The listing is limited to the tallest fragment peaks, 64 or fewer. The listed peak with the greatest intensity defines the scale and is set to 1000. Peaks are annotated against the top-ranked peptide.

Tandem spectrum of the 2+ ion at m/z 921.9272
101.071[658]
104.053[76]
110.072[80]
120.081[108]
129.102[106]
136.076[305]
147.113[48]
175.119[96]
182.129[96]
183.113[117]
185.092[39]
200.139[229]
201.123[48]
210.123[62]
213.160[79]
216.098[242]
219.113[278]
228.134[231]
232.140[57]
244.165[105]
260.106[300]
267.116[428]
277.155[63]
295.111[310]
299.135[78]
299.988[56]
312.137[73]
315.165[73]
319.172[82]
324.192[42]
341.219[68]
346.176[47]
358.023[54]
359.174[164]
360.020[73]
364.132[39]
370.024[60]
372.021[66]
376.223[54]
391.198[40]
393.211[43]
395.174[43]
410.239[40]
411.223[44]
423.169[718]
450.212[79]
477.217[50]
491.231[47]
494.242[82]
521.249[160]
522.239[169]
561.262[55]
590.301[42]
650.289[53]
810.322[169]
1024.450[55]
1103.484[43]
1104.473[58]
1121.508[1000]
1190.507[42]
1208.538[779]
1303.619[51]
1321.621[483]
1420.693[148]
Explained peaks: 175.12 (y1) | 232.14 (y2) | 319.17 (y3) | 450.21 (y4) | 521.25 (y5) | 650.29 (y6) | 810.32 (y7) | 1024.45 (y9) | 1121.51 (y10) | 561.26 (y10²⁺) | 1208.54 (y11) | 1321.62 (y12) | 1420.69 (y13) | 295.11 (b2) | 423.17 (b3) | 522.24 (b4) | 1104.47 (y10-NH3) | 1303.62 (y12-H2O) | 267.12 (a2) | 395.17 (a3) | 494.24 (a4) | 183.11 (int. LS-H2O) | 185.09 (int. SP) | 200.14 (int. QV-CO) | 201.12 (int. LS) | 213.16 (int. VL) | 228.13 (int. QV) | 260.11 (int. MQ) | 341.22 (int. QVL) | 359.17 (int. MQV) | 101.07 (Imm-Q) | 104.05 (Imm-M) | 136.08 (Imm-Y)
Peptide: YMQVLSPTLC(cam)EAMSGR, 99%
Formula: C77H127N21O25S3
Theoretical neutral mass: 1841.8474 Da
Error: -4.1 ppm
Explained intensity: 76%
Bond coverage: 13 of 15
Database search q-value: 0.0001
Source protein: Formyltetrahydrofolate deformylase (NCU09911, Q7S145)
Location: 175-190
Order not fixed by the main ion series: Y1-M2, T8-L9

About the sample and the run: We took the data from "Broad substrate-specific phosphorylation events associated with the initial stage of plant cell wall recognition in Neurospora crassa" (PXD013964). Sample: Neurospora crassa. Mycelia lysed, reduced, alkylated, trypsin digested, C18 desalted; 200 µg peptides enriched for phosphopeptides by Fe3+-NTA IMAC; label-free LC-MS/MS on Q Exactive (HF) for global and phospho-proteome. Sample conditions: strain: FGSC 2489; genotype: wild type; medium: Vogel's salts, pre-grown on 2% sucrose; treatment: glucomannodextrins; dose: 2 mM; time: 2 minute. Digestion enzyme: trypsin.